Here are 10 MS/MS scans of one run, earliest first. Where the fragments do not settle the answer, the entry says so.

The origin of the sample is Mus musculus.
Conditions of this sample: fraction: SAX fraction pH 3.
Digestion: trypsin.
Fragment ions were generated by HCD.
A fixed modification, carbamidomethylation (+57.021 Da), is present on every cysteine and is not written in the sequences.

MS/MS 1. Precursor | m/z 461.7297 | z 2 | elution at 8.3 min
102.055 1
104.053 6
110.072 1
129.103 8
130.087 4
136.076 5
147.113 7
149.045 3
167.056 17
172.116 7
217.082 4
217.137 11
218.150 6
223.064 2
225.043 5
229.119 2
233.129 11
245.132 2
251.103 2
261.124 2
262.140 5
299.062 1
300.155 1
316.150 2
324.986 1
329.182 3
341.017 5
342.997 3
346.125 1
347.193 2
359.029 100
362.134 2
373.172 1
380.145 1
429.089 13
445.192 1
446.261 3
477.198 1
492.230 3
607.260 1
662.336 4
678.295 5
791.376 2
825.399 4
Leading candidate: PYSEVEAK
ID confidence: confident, 99%
Molecular formula: C41H63N9O15
Precursor mass error: +0.5 ppm
Bond coverage: 6 of 7
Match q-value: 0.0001
Taxon: Mus musculus
Annotation: 233.129 (a2), 129.103 (y1-H2O), 147.113 (y1), 218.150 (y2), 136.076 (Imm-Y), 130.087 (y1-NH3), 662.336 (y6), 825.399 (y7), 329.182 (y3-H2O), 446.261 (y4), 347.193 (y3), 261.124 (b2), 102.055 (Imm-E), 477.198 (b4)
Probably co-isolated: MLADTEDK/2 at m/z 461.71, with 245.132 (b2), 262.140 (y2), 492.230 (y4), 607.260 (y5), 678.295 (y6), 791.376 (y7)

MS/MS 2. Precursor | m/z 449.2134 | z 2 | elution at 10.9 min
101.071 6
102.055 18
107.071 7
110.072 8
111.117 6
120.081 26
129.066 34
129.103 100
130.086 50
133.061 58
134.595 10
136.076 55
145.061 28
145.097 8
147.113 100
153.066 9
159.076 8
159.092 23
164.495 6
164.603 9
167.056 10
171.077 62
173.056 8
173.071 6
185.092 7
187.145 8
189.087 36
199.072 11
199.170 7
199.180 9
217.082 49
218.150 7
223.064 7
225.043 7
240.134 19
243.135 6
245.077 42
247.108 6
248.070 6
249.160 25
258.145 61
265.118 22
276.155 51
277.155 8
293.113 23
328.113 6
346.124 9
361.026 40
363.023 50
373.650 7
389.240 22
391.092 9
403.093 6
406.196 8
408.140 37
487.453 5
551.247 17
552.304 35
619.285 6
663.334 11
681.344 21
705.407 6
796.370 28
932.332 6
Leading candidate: TDEYLEK
ID confidence: confident, 99%
Molecular formula: C39H60N8O16
Precursor mass error: -0.5 ppm
Bond coverage: 6 of 6
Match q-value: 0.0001
Taxon: Mus musculus
Annotation: 147.113 (y1), 129.103 (y1-H2O), 258.145 (y2-H2O), 136.076 (Imm-Y), 276.155 (y2), 130.086 (y1-NH3), 217.082 (b2), 408.140 (int(DEY)), 189.087 (a2), 552.304 (y4), 796.370 (y6), 389.240 (y3), 681.344 (y5), 102.055 (Imm-E), 663.334 (y5-H2O), 199.072 (b2-H2O), 346.124 (b3), 406.196 (int(EYL)), 328.113 (b3-H2O)

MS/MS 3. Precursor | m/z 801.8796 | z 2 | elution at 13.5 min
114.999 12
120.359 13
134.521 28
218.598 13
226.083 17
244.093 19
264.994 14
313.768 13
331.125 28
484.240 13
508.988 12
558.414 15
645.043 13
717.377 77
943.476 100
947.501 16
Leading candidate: SENESLPEPKEESK
ID confidence: possible, 60%
Not ruled out: another sequence or form - possible, 40%
Annotation: 943.476 (y8), 717.377 (y6), 331.125 (b3), 244.093 (int(EN)), 226.083 (int(EN-H2O)), 484.240 (int(EPKE))

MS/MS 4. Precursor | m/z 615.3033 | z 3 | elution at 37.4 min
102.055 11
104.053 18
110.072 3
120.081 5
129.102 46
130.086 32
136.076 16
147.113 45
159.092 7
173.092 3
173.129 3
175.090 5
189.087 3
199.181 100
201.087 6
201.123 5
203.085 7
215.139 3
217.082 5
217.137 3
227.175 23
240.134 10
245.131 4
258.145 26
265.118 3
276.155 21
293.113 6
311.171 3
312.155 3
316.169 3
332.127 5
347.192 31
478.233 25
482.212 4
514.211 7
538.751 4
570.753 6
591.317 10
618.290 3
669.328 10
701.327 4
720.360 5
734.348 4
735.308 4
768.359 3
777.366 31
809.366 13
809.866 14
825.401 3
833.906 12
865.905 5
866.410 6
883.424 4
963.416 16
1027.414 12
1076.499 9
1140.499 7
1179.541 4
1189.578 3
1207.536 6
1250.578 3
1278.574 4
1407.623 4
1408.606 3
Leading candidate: ILSEM[+15.9949]RSQYEIMAEK
ID confidence: confident, 99%
Molecular formula: C78H130N20O27S2
Precursor mass error: +1.4 ppm
Bond coverage: 10 of 14
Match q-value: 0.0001
Taxon: Mus musculus
Annotation: 199.181 (a2), 129.102 (y1-H2O), 147.113 (y1), 130.086 (y1-NH3), 347.192 (y3), 777.366 (y13-CH4SO^2), 258.145 (y2-H2O), 478.233 (y4), 227.175 (b2), 276.155 (y2), 104.053 (Imm-M), 136.076 (Imm-Y), 809.866 (y13^2 iso1), 809.366 (y13^2), 833.906 (y14-CH4SO^2), 102.055 (Imm-E), 591.317 (y5), 669.328 (y11-CH4SO^2), 203.085 (int(MA)), 293.113 (int(YE)), 866.410 (y14^2 iso1), 201.087 (int(AE)), 201.123 (int(LS)), 217.082 (int(SE)), 332.127 (int(MAE)), 865.905 (y14^2), 720.360 (y6), 175.090 (int(MA-CO)), 245.131 (int(IM)), 883.424 (y7), 701.327 (y11^2), 173.129 (int(LS-CO)), 316.169 (int(IMA)), 217.137 (int(IM-CO)), 265.118 (int(YE-CO)), 618.290 (b10-H2O^2), 189.087 (int(SE-CO)), 1189.578 (b10-CH4SO), 173.092 (int(AE-CO))

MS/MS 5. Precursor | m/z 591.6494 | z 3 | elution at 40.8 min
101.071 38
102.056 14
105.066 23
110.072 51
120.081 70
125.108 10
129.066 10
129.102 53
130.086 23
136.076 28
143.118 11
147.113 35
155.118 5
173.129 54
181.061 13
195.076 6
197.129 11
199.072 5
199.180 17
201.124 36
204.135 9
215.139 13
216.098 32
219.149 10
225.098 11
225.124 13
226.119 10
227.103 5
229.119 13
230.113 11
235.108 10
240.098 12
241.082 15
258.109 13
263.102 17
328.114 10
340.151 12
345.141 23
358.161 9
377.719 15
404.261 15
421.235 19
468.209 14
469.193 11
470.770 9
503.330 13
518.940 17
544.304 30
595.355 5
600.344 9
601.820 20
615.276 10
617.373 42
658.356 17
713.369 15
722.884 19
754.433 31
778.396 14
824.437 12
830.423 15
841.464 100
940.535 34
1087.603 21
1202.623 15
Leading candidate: LSQELDFVSHNVRTK
ID confidence: confident, 99%
Molecular formula: C77H125N23O25
Precursor mass error: +2.6 ppm
Bond coverage: 13 of 14
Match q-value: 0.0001
Taxon: Mus musculus
Annotation: 841.464 (y7), 120.081 (Imm-F), 173.129 (a2), 129.102 (y1-H2O), 110.072 (Imm-H), 617.373 (y5), 101.071 (Imm-Q), 201.124 (b2), 147.113 (y1), 940.535 (y8), 216.098 (int(SQ)), 754.433 (y6), 544.304 (y9^2), 130.086 (y1-NH3), 345.141 (int(SQE)), 1087.603 (y9), 601.820 (y10^2), 421.235 (y7^2), 722.884 (y12^2), 263.102 (int(DF)), 658.356 (y11^2), 1202.623 (y10), 404.261 (y3), 830.423 (y14^2), 377.719 (y6^2), 778.396 (y13-NH3^2), 102.056 (Imm-E), 229.119 (int(LD)), 503.330 (y4), 258.109 (int(QE)), 340.151 (int(ELD-H2O)), 240.098 (int(QE-H2O)), 824.437 (y7-NH3), 225.098 (int(SH)), 230.113 (int(QE-CO)), 235.108 (int(DF-CO)), 470.770 (y8^2), 600.344 (y5-NH3), 358.161 (int(ELD))

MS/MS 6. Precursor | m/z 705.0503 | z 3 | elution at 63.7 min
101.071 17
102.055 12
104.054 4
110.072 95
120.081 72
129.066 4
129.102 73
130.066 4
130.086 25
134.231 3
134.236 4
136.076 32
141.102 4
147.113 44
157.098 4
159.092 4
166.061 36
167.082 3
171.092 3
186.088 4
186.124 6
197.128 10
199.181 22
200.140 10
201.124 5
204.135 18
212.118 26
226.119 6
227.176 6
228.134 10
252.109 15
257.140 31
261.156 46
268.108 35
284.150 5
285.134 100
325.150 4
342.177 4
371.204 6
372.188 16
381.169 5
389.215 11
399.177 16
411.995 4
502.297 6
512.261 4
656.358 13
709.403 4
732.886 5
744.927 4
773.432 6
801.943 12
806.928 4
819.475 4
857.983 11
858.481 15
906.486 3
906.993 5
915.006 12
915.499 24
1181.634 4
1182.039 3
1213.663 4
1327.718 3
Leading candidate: FHNLNAGPSRTVGLFLQGGK
ID confidence: confident, 99%
Molecular formula: C95H149N29O26
Precursor mass error: +2.9 ppm
Bond coverage: 10 of 19
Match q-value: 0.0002
Taxon: Mus musculus
Annotation: 285.134 (b2), 110.072 (Imm-H), 129.102 (y1-H2O), 120.081 (Imm-F), 261.156 (y3), 147.113 (y1), 257.140 (a2), 130.086 (y1-NH3), 204.135 (y2), 101.071 (Imm-Q), 372.188 (y4-NH3), 399.177 (b3), 252.109 (int(HN)), 858.481 (y17^2 iso1), 915.006 (y18^2), 857.983 (y17^2), 389.215 (y4), 228.134 (int(NL)), 200.140 (int(NL-CO)), 186.124 (y2-H2O), 371.204 (y4-H2O), 502.297 (y5), 226.119 (int(AGP)), 732.886 (b14^2), 201.124 (int(TV)), 906.993 (y18-NH3^2 iso1), 381.169 (b3-H2O), 342.177 (int(NLN)), 186.088 (int(NA)), 819.475 (y8), 157.098 (int(VG)), 512.261 (b4), 129.066 (int(AG)), 906.486 (y18-NH3^2)

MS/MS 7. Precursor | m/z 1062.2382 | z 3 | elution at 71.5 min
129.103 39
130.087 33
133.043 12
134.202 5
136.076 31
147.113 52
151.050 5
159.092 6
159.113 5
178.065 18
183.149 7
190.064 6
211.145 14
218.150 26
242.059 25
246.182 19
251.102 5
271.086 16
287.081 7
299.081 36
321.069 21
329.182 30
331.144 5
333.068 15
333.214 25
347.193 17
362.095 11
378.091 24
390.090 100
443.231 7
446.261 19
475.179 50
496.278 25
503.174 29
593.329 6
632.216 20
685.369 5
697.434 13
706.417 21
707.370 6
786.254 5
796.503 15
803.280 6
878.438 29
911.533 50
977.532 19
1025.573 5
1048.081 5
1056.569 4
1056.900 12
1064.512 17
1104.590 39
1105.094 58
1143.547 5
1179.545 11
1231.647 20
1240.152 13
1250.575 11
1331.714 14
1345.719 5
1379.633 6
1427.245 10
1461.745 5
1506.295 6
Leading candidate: LIRSNLVDNTNQVEVLQRDPSSPLYSVK
ID confidence: probable, 90%
Molecular formula: C138H230N40O46
Precursor mass error: +1.2 ppm
Bond coverage: 10 of 27
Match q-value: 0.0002
Annotation: 1105.094 (b19^2 iso1), 147.113 (y1), 911.533 (b8), 129.103 (y1-H2O), 1104.590 (b19^2), 130.087 (y1-NH3), 136.076 (Imm-Y), 333.214 (y3), 496.278 (y4), 706.417 (y6), 246.182 (y2), 977.532 (y9), 796.503 (b7), 1240.152 (b22^2), 697.434 (b6), 1056.900 (parent-NH3^3 iso1), 1461.745 (b26-NH3^2), 1025.573 (b9), 1056.569 (parent-NH3^3)

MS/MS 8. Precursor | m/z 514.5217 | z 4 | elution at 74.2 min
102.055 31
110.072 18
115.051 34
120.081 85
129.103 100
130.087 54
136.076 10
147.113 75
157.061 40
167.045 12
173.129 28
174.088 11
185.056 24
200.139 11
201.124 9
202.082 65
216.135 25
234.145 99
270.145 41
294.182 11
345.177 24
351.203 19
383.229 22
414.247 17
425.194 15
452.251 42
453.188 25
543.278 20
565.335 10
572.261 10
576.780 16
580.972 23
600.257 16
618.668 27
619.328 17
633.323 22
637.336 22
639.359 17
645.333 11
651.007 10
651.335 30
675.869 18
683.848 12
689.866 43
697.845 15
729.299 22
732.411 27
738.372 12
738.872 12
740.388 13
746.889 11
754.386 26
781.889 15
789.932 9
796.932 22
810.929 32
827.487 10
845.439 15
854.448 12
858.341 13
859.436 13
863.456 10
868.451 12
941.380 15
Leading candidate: SNLLSRFTRNEFNLESK
ID confidence: probable, 90%
Molecular formula: C89H143N27O29
Precursor mass error: +1.6 ppm
Bond coverage: 5 of 16
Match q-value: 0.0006
Annotation: 129.103 (y1-H2O), 234.145 (y2), 120.081 (Imm-F), 147.113 (y1), 202.082 (b2), 130.087 (y1-NH3), 102.055 (Imm-E), 651.335 (b11-NH3^2), 618.668 (y15^3), 216.135 (y2-H2O), 345.177 (y3-H2O), 185.056 (b2-NH3), 580.972 (y14^3), 543.278 (y13^3), 781.889 (b13-NH3^2), 683.848 (y11-H2O^2), 174.088 (a2)

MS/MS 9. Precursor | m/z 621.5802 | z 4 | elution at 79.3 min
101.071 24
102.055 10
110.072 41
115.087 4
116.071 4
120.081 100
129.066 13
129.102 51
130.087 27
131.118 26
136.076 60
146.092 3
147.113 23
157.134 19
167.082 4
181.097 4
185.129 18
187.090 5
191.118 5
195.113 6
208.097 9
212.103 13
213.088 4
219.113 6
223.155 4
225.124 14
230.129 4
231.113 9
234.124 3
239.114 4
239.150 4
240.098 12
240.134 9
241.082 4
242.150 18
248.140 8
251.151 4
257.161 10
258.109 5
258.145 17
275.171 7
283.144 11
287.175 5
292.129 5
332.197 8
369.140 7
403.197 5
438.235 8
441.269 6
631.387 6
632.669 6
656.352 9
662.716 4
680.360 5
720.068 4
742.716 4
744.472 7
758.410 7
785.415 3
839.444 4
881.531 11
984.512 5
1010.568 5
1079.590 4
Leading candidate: LQQFFNERILKEEQELYQK
ID confidence: probable, 90%
Molecular formula: C113H175N29O34
Precursor mass error: +2.4 ppm
Bond coverage: 6 of 18
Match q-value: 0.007
Taxon: Mus musculus
Annotation: 120.081 (Imm-F), 136.076 (Imm-Y), 129.102 (y1-H2O), 130.087 (y1-NH3), 101.071 (Imm-Q), 147.113 (y1), 242.150 (b2), 258.145 (y2-NH3), 225.124 (b2-NH3), 257.161 (y2-H2O), 102.055 (Imm-E), 656.352 (y15^3), 438.235 (y3), 275.171 (y2), 680.360 (y5)

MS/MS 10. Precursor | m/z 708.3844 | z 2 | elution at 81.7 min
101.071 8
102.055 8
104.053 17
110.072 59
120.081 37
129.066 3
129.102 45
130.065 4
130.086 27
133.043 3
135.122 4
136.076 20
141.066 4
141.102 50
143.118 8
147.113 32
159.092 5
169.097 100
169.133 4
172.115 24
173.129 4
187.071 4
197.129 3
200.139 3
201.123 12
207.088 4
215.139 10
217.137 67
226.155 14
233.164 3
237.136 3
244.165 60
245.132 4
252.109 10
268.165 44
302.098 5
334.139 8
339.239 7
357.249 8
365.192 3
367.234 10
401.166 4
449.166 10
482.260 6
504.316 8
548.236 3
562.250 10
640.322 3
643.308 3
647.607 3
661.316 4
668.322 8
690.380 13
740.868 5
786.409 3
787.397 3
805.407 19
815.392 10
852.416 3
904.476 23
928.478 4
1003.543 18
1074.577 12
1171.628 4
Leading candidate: MIPAVVDGEFLPK
ID confidence: confident, 99%
Molecular formula: C66H106N14O18S
Precursor mass error: +0.9 ppm
Bond coverage: 10 of 12
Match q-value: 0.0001
Taxon: Mus musculus
Annotation: 217.137 (a2), 244.165 (y2), 129.102 (y1-H2O), 268.165 (int(PAV)), 120.081 (Imm-F), 147.113 (y1), 130.086 (y1-NH3), 904.476 (y8), 805.407 (y7), 1003.543 (y9), 104.053 (Imm-M), 226.155 (y2-H2O), 690.380 (y6), 1074.577 (y10), 449.166 (int(DGEF)), 367.234 (int(PAVV)), 504.316 (y4), 357.249 (y3), 334.139 (int(GEF)), 102.055 (Imm-E), 339.239 (y3-H2O), 482.260 (int(PAVVD)), 302.098 (int(DGE)), 245.132 (b2), 401.166 (int(VDGE)), 1171.628 (y11), 787.397 (y7-H2O)